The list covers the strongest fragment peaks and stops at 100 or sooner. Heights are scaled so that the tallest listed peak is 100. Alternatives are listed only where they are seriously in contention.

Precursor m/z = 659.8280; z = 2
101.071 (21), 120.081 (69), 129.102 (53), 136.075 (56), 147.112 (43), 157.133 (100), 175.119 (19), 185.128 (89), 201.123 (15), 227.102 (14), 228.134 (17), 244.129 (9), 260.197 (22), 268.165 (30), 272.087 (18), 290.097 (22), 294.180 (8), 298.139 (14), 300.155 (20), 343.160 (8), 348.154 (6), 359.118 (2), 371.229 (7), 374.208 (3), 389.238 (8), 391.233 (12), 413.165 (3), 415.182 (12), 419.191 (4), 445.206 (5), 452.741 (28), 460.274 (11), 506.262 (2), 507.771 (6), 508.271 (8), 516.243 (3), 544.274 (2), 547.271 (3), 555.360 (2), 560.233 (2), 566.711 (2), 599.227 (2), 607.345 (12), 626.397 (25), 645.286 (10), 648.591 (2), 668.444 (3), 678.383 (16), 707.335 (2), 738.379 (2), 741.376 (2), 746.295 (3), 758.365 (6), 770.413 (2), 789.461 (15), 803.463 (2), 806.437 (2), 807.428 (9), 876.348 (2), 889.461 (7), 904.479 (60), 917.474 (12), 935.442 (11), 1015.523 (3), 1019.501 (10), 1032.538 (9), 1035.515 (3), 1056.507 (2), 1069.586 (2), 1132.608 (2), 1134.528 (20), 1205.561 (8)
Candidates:
* LADDPEAFAELK [0.99]
Mods: none; Explained intensity: 63%; Peptide ends: one end was not made by the enzyme; Order not fixed by the main ion series: none
Interpreted peaks:
157.133,a2
185.128,b2
120.081,imm(F)
904.479,y8
129.102,y1-18
147.112,y1
452.741,y8^2
260.197,y2
300.155,b3
1134.528,y10
678.383,y6
298.139,int PEA
227.102,int PE
415.182,b4
607.345,y5
460.274,y4
1019.501,y9
645.286,int PEAFAE
807.428,y7
1205.561,y11
389.238,y3
371.229,y3-18
348.154,int EAF
445.206,int PEAF
419.191,int EAFA
516.243,int PEAFA
413.165,int DPEA

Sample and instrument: The sample was digested using trypsin. Run on Q Exactive HF.